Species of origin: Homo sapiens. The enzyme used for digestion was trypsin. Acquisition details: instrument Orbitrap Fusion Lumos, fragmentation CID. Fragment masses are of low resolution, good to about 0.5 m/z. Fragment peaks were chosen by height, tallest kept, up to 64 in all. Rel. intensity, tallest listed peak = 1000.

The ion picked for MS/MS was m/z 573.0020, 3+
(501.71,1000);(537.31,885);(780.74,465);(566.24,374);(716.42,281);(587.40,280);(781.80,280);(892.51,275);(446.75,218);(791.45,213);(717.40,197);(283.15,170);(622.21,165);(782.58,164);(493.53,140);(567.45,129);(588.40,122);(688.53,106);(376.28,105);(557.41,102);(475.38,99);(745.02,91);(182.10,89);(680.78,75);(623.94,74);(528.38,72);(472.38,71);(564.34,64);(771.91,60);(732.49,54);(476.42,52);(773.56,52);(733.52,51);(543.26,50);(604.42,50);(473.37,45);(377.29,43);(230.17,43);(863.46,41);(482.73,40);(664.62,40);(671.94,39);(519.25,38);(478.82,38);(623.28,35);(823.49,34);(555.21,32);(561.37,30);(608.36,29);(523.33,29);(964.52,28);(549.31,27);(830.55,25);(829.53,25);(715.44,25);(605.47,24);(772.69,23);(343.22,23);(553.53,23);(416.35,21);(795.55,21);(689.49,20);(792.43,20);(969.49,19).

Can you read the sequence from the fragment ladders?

The neutral mass of the precursor (m/z 573.0020, 3+) is 1715.984 Da.

Start at 19.018 (water plus a proton) and follow the y series from the C-terminus:
y1 376.28: +357.26 = K(+229.16)
y2 475.38: +99.10 = V
y3 604.42: +129.04 = E
y4 732.49: +128.07 = Q
The gap from the last y ion to the whole peptide (MH+) is 984.50, which corresponds to a gap, not read here

Beginning at a proton (1.007), read the b ions from the N-terminus:
b1 343.22: +342.21 = L/I with the terminal +229.16
b2 472.38: +129.16 = E
b3 587.40: +115.02 = D
b4 716.42: +129.02 = E
b5 829.53: +113.11 = L/I

Given the precursor mass, the b ion at 829.53 and the y ion at 732.49 break bonds that are 155.98 apart: R

The peptide comes out as (tmt)-LEDELRQEVK(tmt), calculated mass 1715.982 Da. Telling L from I takes more than these masses.

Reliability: confident
Annotated peaks: {"y6^2+": 501.71, "y7^2+": 566.24, "b4": 716.42, "b3": 587.40, "b8^2+": 622.21, "b6^2+": 493.53, "b3 13C": 588.40, "y1": 376.28, "y2": 475.38, "b2": 472.38, "y4": 732.49, "y3": 604.42, "b5": 829.53, "y4-NH3": 715.44, "y3 13C": 605.47, "b1": 343.22}